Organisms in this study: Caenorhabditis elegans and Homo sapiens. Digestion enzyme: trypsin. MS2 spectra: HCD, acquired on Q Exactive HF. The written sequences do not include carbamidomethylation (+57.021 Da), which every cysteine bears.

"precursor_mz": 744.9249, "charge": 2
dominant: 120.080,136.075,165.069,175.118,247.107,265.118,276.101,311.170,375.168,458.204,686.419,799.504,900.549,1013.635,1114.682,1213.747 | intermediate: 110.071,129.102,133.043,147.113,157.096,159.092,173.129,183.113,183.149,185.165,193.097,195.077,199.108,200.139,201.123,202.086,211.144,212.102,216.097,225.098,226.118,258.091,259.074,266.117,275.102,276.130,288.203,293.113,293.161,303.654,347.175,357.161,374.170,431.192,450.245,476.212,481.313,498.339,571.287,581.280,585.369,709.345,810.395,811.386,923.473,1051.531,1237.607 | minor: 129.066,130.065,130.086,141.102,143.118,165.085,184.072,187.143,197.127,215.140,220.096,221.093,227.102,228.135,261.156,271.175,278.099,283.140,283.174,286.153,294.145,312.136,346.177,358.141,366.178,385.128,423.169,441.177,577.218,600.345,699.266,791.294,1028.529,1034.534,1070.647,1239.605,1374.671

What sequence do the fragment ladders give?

Neutral precursor mass: 1487.835 Da, from m/z 744.9249 at charge 2+.

y ions read from the C-terminal end; the starting point is water plus a proton (19.018):
y1 175.118: +156.100 = R
y2 288.203: +113.085 = L/I
y4 498.339: +210.136 = a gap that could be L/I + P
y5 585.369: +87.030 = S
y6 686.419: +101.050 = T
y7 799.504: +113.085 = L/I
y8 900.549: +101.045 = T
y9 1013.635: +113.086 = L/I
y10 1114.682: +101.047 = T
y11 1213.747: +99.065 = V
Gap between the last y ion and the whole peptide (MH+): 275.10 = a gap that could be M(+15.99) + Q

b series, read from the N-terminus, beginning at a proton (1.007):
b2 276.101: +275.094 = a gap that could be M(+15.99) + Q
b3 375.168: +99.067 = V
b4 476.212: +101.044 = T

Partial sequence: {275.094}VTLTLTS{210.136}LR. Leu and Ile weigh the same, so both are written L.

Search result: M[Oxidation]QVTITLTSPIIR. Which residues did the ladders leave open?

275.094 = M[Oxidation]Q (calculated 275.094)
210.136 = PI (calculated 210.137)
Whole peptide: calculated 1487.838 Da, measured 1487.835.

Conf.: secure, 99%
Explained peaks: int. VT-CO (173.129); y1+ (175.118); int. VT-H2O (183.113); int. PI-CO (183.149); int. TI-CO (187.143); int. TI-H2O (197.127); int. QV-CO (200.139); int. VT (201.123); int. PI (211.144); b2-CH4SO+ (212.102); int. TI (215.140); int. QV (228.135); b2-H2O+ (258.091); b2-NH3+ (259.074); y2-NH3+ (271.175); b2+ (276.101); y2+ (288.203); b3-CH4SO+ (311.170); a3+ (347.175); b3-H2O+ (357.161); b3-NH3+ (358.141); b3+ (375.168); b4-H2O+ (458.204); b4+ (476.212); y4-NH3+ (481.313); y4+ (498.339); b5-H2O+ (571.287); y5+ (585.369); y6+ (686.419); y7+ (799.504); y8+ (900.549); y9+ (1013.635); y10+ (1114.682); y11+ (1213.747)